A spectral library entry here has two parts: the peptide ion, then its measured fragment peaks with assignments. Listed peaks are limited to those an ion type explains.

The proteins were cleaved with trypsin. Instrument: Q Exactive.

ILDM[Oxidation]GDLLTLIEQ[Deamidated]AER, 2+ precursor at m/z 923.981
175.118 54 y1+
199.180 23 a2+
227.175 7 b2+
263.068 3 internal DM[Oxidation]
342.202 23 b3+
375.196 16 y3+
435.117 12 internal DM[Oxidation]GD
633.284 38 y5+
661.283 14 b6+
746.367 48 y6+
859.446 43 y7+
960.496 100 y8+
1073.581 78 y9+
1186.669 37 y10+
1301.693 13 y11+
1358.713 37 y12+
1620.765 3 y14+
Match probability: 98%